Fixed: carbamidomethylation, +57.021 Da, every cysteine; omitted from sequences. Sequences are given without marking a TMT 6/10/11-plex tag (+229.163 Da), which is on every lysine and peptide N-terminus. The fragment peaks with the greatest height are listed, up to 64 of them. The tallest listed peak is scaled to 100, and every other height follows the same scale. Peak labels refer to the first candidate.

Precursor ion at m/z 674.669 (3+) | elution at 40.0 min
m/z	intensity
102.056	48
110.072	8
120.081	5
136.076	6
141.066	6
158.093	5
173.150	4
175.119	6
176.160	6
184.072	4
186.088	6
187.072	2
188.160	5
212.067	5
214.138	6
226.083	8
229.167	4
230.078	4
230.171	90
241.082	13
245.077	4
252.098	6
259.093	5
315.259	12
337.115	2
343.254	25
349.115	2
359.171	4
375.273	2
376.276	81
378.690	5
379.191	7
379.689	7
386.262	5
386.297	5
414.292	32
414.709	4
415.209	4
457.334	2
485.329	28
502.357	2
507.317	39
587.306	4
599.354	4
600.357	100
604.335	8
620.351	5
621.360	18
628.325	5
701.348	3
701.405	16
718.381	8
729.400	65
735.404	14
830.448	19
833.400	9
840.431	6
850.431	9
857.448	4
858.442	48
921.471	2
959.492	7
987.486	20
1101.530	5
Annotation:
m/z 102.056: Imm-E
m/z 158.093: int(NA-CO)
m/z 186.088: int(NA)
m/z 187.072: int(AD)
m/z 230.078: int(DN)
m/z 230.171: cleaved tag
m/z 241.082: int(EE-H2O)
m/z 245.077: int(DE)
m/z 259.093: int(EE)
m/z 315.259: a1
m/z 343.254: b1
m/z 376.276: y1
m/z 386.297: a2
m/z 414.292: b2
m/z 457.334: a3
m/z 485.329: b3
m/z 507.317: y2
m/z 600.357: b4
m/z 604.335: y3-NH3
m/z 621.360: y3
m/z 701.405: a5
m/z 718.381: y4-NH3
m/z 729.400: b5
m/z 735.404: y4
m/z 830.448: a6
m/z 833.400: y5-NH3
m/z 840.431: b6-H2O
m/z 850.431: y5
m/z 858.442: b6
m/z 921.471: y6
m/z 959.492: a7
m/z 987.486: b7
m/z 1101.530: b8
Candidate peptides:
1. LAADEEENADNNMK, probability 99%
Formula: C77[13C]8H138N20[15N]2O32S; Calculated mass: 2020.9777 Da; Share of listed intensity explained: 83%; Backbone bonds with an ion: 13 of 13; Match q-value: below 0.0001; Organism: Mus musculus; Neutral mass: 2020.985 Da; Stretches of unproven order: none

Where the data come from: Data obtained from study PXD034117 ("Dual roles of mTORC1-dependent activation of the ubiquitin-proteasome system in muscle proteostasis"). Taxonomy: Mus musculus. Experimental condition: material: skeletal muscle. Cleaved with trypsin. MS/MS acquired on Q Exactive HF.